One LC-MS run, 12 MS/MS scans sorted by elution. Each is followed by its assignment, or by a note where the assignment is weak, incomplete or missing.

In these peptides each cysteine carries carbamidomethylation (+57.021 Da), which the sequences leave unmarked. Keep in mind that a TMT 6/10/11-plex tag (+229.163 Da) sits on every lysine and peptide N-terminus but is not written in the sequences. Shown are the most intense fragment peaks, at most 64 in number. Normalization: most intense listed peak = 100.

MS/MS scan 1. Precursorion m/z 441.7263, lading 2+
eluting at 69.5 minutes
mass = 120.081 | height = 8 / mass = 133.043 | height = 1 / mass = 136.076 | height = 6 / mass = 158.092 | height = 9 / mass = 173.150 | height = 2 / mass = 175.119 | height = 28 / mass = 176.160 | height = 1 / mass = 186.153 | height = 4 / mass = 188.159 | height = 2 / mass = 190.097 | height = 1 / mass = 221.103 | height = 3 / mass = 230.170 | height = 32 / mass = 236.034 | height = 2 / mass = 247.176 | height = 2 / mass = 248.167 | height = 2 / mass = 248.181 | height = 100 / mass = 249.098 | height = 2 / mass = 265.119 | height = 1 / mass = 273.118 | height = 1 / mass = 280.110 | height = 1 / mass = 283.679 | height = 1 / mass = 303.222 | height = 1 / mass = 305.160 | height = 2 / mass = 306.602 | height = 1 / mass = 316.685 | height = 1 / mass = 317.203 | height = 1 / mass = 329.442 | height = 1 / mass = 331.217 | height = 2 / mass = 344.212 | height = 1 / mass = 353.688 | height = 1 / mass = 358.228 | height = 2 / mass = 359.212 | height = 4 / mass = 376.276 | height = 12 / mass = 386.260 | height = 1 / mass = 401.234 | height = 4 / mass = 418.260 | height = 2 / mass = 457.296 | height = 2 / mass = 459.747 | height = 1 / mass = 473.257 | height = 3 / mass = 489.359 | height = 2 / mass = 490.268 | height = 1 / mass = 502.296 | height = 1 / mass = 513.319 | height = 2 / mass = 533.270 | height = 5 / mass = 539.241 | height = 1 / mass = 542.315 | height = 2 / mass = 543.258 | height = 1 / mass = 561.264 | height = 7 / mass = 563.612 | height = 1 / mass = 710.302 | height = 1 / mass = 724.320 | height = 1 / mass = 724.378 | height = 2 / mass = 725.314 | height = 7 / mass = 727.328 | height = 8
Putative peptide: unidentified

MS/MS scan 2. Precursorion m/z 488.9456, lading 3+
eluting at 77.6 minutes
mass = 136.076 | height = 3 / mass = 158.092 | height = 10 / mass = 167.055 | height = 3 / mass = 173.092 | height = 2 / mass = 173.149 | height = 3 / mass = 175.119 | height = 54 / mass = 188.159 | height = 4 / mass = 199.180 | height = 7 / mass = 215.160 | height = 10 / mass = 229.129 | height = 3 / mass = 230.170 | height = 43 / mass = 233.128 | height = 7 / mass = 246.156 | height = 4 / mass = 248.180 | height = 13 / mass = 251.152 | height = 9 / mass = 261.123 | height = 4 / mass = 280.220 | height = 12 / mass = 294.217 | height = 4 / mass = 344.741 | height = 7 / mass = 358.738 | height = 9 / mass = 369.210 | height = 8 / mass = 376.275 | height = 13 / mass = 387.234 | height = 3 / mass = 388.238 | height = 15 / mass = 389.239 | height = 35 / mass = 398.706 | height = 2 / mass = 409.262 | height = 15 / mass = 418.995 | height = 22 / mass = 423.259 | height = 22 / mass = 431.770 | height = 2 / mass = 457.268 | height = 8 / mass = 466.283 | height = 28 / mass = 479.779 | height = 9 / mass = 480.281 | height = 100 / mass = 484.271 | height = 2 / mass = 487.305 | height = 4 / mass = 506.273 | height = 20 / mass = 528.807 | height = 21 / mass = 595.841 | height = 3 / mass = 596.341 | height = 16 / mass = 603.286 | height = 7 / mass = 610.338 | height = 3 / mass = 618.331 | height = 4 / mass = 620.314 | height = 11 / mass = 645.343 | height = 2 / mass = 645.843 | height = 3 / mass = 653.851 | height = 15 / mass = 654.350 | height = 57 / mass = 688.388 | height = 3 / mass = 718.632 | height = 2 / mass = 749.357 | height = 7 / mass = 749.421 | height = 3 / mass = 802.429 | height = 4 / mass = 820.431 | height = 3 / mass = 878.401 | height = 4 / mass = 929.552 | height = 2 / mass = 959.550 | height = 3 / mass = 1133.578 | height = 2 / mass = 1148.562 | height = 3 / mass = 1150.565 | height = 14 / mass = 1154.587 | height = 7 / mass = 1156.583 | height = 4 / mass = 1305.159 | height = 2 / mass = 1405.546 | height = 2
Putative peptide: EKENSMLR
Assignment confidence: toss-up, 55%
Peaks accounted for: y1-NH3 = 158.092, y1 = 175.119, cleaved tag = 230.170, b2++ = 358.738, b3++ = 423.259, b4++ = 480.281, y4 = 506.273, y5-NH3 = 603.286, y5 = 620.314, y6 = 749.357, b4 = 959.550

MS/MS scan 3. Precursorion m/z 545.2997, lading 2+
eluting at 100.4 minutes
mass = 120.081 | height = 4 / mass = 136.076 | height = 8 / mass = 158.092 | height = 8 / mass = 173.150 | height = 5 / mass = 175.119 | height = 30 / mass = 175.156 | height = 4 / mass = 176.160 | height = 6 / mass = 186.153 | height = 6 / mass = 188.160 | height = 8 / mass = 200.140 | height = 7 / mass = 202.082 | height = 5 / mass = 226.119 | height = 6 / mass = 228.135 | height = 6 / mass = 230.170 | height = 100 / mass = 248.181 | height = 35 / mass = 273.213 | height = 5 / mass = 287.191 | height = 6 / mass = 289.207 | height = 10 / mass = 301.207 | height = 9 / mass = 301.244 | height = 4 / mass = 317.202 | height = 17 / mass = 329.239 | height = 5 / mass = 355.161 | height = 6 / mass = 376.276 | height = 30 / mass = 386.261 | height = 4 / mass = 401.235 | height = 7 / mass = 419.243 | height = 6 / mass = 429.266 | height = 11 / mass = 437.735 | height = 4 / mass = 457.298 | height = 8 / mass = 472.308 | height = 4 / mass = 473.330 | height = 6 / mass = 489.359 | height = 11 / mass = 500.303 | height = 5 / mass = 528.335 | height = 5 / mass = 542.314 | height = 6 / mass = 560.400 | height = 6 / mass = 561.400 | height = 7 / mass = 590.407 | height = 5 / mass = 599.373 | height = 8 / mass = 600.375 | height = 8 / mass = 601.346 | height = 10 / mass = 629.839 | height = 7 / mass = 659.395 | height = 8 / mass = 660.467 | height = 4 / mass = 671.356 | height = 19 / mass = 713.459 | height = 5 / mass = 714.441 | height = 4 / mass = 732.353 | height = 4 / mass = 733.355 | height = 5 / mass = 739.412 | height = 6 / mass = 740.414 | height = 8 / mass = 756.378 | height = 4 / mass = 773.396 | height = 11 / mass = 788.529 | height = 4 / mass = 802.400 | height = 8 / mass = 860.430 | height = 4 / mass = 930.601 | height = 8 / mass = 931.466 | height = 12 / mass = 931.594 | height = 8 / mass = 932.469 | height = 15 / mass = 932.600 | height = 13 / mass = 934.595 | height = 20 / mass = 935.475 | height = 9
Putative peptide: SPQEMLR
Assignment confidence: long shot, 25%
Peaks accounted for: y1-NH3 = 158.092, y1 = 175.119, cleaved tag = 230.170, a1 = 289.207, b1 = 317.202, a2 = 386.261, y3-H2O = 401.235, y3 = 419.243, b3 = 542.314, b4 = 671.356, y6-NH3 = 756.378, y6 = 773.396, b5 = 802.400

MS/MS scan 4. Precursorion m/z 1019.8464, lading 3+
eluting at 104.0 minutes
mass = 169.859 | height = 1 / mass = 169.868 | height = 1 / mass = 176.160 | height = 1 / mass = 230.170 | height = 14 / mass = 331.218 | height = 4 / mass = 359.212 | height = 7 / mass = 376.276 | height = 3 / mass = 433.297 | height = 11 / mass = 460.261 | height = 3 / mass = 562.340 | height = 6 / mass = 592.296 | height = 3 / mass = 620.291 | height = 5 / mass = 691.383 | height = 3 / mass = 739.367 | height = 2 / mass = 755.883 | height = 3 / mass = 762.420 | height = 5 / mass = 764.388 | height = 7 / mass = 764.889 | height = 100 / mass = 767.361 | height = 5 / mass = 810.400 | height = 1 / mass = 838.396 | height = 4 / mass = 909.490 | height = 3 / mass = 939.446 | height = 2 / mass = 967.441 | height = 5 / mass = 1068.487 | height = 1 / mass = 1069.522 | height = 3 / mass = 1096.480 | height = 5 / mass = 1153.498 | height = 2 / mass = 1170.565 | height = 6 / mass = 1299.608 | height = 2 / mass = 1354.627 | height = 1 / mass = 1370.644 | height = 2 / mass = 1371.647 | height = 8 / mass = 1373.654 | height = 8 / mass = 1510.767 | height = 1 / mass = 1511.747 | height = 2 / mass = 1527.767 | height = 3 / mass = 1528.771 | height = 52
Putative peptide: not identified

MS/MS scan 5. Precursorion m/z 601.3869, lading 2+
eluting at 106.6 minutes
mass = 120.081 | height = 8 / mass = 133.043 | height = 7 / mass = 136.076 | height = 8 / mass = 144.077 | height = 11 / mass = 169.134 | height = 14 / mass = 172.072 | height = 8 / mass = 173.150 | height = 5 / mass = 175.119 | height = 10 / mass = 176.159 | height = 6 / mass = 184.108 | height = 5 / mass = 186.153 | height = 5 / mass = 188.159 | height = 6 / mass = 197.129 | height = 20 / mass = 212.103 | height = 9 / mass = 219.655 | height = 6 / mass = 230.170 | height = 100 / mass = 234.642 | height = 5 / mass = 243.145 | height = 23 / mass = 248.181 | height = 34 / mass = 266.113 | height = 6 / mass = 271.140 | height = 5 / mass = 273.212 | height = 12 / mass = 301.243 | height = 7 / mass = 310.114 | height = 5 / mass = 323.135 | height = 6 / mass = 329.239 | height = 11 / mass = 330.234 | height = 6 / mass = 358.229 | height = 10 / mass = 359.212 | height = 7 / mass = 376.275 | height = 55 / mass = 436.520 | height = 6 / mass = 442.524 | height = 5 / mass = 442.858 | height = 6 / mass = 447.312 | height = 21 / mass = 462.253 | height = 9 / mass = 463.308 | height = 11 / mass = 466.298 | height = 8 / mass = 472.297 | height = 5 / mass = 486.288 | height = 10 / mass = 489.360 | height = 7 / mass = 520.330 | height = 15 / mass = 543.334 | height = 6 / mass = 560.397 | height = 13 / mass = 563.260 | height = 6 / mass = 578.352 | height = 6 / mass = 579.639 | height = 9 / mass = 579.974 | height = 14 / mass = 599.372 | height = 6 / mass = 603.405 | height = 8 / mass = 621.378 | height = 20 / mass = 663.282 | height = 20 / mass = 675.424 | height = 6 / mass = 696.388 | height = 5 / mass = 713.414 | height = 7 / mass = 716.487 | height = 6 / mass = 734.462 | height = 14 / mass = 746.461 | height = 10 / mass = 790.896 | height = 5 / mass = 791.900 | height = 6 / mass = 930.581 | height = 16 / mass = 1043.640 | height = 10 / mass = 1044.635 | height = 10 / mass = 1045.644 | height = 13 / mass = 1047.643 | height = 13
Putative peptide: QAGLNLK
Assignment confidence: toss-up, 55%
Peaks accounted for: cleaved tag = 230.170, a1 = 330.234, b1 = 358.229, y1 = 376.275, b3 = 486.288, y2 = 489.360, b4 = 599.372, y3 = 603.405, b5-NH3 = 696.388, b5 = 713.414, y4 = 716.487

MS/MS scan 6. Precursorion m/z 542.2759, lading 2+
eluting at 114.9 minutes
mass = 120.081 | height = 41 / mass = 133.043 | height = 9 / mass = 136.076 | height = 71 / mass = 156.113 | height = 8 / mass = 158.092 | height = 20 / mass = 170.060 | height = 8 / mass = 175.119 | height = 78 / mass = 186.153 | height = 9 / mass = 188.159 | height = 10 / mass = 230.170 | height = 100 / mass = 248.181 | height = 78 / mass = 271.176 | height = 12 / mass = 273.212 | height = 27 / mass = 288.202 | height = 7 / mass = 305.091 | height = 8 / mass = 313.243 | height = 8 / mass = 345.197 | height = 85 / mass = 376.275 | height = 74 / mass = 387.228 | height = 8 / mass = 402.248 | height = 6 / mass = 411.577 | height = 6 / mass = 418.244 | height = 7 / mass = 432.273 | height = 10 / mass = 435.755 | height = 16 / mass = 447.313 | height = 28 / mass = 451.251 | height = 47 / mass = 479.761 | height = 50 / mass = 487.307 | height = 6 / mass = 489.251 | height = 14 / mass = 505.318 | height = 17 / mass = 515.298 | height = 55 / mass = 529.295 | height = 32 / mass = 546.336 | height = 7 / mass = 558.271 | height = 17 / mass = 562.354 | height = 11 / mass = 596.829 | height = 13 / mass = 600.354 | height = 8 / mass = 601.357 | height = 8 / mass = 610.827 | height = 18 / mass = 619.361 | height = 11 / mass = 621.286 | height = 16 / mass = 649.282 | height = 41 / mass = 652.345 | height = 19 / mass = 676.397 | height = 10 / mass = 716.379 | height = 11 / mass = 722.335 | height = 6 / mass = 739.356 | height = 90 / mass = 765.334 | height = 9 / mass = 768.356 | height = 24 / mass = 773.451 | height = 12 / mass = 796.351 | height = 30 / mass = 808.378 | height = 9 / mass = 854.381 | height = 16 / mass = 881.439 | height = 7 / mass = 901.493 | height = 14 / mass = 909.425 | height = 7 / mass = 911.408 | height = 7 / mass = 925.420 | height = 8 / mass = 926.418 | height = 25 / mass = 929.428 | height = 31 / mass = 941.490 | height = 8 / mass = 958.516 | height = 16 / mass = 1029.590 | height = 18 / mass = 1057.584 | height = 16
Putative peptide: no peptide assigned

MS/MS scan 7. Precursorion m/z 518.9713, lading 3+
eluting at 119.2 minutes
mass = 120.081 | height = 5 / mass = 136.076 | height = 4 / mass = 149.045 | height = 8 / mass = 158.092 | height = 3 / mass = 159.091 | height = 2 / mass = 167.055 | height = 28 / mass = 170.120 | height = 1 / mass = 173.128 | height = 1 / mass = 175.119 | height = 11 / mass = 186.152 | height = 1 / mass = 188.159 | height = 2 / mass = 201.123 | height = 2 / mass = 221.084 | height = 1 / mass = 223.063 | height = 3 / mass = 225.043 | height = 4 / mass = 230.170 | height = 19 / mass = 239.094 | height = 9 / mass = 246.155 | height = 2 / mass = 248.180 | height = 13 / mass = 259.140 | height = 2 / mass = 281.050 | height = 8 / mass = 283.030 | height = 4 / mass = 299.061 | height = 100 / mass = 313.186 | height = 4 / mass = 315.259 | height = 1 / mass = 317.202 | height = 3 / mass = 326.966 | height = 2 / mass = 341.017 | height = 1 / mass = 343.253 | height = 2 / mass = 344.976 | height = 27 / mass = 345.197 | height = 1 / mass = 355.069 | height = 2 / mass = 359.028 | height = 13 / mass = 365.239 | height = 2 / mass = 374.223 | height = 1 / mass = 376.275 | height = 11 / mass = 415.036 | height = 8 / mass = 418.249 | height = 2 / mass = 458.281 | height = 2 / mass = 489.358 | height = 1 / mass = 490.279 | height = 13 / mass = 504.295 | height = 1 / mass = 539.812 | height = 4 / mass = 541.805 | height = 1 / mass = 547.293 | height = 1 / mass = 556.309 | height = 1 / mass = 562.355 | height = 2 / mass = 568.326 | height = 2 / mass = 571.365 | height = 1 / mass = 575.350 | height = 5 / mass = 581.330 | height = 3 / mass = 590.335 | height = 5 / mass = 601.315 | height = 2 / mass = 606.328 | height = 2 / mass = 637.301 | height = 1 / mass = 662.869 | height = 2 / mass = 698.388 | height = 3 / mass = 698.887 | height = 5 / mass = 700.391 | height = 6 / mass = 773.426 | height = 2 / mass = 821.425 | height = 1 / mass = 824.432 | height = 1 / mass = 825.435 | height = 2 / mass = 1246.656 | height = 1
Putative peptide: none found

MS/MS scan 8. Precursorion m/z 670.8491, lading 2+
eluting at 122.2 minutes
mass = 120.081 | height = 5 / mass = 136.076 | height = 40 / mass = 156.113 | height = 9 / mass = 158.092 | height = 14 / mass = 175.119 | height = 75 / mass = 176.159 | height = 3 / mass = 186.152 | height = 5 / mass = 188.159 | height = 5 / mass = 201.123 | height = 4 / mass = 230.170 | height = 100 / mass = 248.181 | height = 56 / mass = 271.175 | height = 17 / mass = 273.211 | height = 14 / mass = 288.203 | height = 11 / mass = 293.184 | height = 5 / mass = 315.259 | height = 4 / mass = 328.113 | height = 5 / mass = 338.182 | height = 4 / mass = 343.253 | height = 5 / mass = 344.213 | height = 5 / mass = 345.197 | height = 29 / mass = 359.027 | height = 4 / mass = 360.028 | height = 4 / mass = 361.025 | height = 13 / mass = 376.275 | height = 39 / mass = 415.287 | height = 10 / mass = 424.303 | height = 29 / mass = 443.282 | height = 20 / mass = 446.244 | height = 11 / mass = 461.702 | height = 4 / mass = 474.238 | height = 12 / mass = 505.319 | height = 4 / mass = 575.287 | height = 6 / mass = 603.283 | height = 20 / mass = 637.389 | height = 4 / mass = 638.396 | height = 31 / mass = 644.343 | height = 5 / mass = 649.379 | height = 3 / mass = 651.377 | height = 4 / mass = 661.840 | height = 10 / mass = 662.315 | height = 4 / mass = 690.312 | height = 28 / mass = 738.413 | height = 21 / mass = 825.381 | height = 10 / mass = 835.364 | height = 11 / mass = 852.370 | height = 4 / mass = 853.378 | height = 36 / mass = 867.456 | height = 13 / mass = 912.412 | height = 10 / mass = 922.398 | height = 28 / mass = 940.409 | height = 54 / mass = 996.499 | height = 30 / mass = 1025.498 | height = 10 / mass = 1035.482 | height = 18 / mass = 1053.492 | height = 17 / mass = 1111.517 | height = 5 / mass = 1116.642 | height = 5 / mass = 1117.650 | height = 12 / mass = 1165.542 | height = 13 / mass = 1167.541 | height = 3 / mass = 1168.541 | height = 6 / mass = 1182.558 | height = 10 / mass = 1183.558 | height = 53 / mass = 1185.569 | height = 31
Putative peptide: none found

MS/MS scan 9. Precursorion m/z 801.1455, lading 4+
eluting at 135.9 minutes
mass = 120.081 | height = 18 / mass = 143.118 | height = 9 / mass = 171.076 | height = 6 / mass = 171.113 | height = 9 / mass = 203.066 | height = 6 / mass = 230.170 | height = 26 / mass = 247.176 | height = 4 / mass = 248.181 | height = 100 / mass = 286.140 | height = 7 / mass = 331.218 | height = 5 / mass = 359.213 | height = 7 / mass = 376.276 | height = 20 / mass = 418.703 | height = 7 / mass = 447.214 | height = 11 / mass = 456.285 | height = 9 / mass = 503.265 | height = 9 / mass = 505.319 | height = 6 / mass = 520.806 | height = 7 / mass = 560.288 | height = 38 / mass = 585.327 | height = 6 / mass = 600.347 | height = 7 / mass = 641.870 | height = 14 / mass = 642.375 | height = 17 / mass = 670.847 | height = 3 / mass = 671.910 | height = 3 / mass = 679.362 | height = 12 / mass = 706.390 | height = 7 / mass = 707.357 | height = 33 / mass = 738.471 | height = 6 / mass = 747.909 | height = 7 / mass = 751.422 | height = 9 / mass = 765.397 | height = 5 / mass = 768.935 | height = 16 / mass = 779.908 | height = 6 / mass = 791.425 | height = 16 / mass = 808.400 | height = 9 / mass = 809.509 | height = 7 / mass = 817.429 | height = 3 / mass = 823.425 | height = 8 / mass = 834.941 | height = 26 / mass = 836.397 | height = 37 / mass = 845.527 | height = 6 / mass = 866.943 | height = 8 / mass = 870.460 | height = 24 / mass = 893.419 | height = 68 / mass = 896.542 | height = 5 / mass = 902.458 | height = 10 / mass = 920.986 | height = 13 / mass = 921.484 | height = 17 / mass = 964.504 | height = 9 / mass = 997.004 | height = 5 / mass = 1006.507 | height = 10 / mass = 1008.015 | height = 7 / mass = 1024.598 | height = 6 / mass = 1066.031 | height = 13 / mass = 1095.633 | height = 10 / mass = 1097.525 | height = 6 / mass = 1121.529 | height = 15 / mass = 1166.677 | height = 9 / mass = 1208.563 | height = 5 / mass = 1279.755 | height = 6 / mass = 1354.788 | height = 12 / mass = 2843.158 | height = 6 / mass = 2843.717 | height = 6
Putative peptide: unassigned

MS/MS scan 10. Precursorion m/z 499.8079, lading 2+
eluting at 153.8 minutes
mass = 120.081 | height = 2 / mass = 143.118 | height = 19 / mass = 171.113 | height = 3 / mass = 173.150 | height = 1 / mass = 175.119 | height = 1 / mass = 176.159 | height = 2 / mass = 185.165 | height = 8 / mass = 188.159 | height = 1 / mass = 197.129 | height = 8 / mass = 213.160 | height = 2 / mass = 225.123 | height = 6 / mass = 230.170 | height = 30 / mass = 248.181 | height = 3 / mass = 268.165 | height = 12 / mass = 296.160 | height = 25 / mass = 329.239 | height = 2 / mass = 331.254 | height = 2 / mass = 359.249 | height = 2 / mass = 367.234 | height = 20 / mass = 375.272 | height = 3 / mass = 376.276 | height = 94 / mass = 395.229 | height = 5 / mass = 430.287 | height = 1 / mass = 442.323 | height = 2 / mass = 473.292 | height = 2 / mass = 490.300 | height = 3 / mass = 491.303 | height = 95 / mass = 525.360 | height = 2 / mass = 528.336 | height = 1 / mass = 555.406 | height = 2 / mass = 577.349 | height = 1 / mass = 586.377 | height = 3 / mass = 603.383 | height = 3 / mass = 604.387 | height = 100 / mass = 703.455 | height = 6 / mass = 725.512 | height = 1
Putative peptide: unidentified

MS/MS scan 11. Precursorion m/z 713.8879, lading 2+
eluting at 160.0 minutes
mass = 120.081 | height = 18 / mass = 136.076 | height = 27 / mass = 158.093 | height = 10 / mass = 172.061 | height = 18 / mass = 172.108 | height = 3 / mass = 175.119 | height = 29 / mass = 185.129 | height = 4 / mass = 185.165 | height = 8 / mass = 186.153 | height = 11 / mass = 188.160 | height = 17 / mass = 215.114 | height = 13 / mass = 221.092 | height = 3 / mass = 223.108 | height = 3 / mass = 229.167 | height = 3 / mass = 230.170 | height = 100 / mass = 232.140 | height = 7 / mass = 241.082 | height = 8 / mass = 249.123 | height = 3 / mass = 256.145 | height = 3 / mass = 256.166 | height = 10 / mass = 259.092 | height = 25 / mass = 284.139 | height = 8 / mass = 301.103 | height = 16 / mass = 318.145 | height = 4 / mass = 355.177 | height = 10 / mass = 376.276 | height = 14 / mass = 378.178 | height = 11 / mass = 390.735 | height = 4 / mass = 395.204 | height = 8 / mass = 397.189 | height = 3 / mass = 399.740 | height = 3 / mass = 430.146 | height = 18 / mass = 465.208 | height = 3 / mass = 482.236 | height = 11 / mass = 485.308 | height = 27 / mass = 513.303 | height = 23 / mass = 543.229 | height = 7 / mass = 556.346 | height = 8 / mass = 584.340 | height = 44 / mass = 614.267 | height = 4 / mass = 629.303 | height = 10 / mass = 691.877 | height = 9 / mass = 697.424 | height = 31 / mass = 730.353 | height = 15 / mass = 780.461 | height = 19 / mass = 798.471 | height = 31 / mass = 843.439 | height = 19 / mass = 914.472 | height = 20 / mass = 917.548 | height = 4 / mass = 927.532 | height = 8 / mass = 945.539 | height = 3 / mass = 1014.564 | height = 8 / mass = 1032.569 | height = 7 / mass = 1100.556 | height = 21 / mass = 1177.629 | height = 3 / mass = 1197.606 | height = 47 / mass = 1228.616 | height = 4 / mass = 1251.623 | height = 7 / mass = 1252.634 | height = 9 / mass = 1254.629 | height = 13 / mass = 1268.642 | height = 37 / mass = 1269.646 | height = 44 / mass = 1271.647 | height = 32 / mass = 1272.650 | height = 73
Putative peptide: unknown

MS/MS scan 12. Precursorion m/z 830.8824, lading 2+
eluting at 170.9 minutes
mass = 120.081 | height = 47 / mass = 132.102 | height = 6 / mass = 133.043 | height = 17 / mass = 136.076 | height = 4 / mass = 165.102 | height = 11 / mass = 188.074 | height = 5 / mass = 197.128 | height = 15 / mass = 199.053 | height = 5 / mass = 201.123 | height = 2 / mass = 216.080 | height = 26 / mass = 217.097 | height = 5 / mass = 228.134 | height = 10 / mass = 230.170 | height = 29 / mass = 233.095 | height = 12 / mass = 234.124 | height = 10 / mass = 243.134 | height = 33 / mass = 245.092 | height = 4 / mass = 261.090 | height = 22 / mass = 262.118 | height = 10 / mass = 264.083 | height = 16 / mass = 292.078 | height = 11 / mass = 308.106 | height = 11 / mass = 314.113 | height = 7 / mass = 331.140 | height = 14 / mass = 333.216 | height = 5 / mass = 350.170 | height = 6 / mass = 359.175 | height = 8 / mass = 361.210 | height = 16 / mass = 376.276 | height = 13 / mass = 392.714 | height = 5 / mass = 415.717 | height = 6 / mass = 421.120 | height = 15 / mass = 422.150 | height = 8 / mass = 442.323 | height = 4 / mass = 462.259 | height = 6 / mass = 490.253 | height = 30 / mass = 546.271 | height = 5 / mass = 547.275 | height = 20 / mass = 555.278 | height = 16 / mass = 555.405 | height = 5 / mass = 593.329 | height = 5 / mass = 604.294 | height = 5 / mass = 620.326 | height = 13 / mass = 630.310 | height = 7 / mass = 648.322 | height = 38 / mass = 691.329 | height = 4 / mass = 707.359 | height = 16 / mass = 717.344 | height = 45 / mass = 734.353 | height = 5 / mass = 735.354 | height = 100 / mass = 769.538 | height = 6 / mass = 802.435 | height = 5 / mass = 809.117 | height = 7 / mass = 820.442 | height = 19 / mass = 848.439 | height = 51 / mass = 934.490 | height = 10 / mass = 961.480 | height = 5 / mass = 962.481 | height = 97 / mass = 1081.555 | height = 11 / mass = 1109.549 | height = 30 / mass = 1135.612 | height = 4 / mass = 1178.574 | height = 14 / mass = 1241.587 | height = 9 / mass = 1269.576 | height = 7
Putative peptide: MEGTSINFCMEL
Assignment confidence: near certain, 99%
Peaks accounted for: Imm-F = 120.081, y1 = 132.102, Imm-C(cam) = 133.043, internal SI = 201.123, internal IN = 228.134, cleaved tag = 230.170, internal ME-CO = 233.095, internal NF-CO = 234.124, y2-H2O = 243.134, internal ME = 261.090, internal NF = 262.118, internal CM-CO = 264.083, internal CM = 292.078, internal FC = 308.106, a1 = 333.216, b1 = 361.210, internal CME = 421.120, internal NFC = 422.150, a2 = 462.259, b2 = 490.253, b3 = 547.275, a4 = 620.326, b4-H2O = 630.310, b4 = 648.322, a5 = 707.359, b5-H2O = 717.344, b5 = 735.354, a6 = 820.442, b6 = 848.439, a7 = 934.490, b7 = 962.481, a8 = 1081.555, b8 = 1109.549, a9 = 1241.587, b9 = 1269.576

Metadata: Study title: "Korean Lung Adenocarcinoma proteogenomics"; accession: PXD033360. The origin of the sample is Homo sapiens. Sample conditions: material: lung tissue; clinical group: never-smoker lung adenocarcinoma without EGFR or ALK alteration; extract: tryptic peptides, high-pH reversed-phase fraction, global proteome; fraction: 10. The proteins had been digested by trypsin. How were the spectra acquired? On Q Exactive, using HCD.